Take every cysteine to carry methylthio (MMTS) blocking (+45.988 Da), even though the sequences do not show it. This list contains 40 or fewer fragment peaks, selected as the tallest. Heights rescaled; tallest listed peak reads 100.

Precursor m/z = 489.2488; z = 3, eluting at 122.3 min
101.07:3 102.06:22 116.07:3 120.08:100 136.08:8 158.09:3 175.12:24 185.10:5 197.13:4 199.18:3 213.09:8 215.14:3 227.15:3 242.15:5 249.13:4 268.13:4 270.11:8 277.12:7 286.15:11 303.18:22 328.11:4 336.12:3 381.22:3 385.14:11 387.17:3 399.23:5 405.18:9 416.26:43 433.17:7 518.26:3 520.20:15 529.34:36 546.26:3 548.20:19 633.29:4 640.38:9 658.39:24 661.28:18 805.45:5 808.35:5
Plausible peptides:
* DPDGYLFEILQR (confident, 99%)
PTMs: none | Monoisotopic mass: 1464.7249 Da | Mass error: -0.2 ppm
Fragment assignments: [(101.07, "Imm-Q"), (102.06, "Imm-E"), (120.08, "Imm-F"), (136.08, "Imm-Y"), (158.09, "y1-NH3"), (175.12, "y1"), (213.09, "b2"), (242.15, "int. LQ"), (270.11, "int. PDG"), (286.15, "y2-NH3"), (303.18, "y2"), (328.11, "b3"), (336.12, "int. DGY"), (385.14, "b4"), (399.23, "y3-NH3"), (416.26, "y3"), (433.17, "int. PDGY"), (520.20, "a5"), (529.34, "y4"), (546.26, "int. PDGYL"), (548.20, "b5"), (633.29, "a6"), (640.38, "y5-H2O"), (658.39, "y5"), (661.28, "b6"), (805.45, "y6"), (808.35, "b7")]

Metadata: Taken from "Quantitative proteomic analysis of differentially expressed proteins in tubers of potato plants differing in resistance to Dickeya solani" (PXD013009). Material from Solanum tuberosum was analysed. Conditions of this sample: material: tuber tissue. For digestion, trypsin was used. Acquisition was done on Q Exactive.